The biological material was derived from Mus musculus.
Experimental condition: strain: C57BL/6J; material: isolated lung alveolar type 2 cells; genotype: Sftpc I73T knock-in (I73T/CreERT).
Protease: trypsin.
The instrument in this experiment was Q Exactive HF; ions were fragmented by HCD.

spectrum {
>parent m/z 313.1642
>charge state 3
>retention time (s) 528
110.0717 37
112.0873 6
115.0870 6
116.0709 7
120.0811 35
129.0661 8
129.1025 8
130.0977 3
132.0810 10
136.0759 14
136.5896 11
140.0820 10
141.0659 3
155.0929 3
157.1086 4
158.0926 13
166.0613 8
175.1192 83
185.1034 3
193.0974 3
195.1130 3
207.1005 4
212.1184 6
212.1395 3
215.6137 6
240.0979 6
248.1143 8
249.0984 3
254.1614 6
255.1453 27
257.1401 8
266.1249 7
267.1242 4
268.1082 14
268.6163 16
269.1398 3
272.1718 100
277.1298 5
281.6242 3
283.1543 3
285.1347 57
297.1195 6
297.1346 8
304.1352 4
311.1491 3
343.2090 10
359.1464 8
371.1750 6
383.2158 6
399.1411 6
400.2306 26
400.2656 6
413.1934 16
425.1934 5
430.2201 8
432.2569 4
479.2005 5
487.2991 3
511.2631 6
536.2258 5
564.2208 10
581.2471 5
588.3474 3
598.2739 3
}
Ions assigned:
175.1192  y1 +R
400.2656  y3 +PK
487.2991  y4 +S
588.3474  y5 +T
157.1086  y1-18
158.0926  y1-17
112.0873  Imm-R-17
136.0759  Imm-Y
First choice: EGYTSPKR [50%] or EGYTSKPR [45%]
The peaks leave doubt about the order of one residue pair.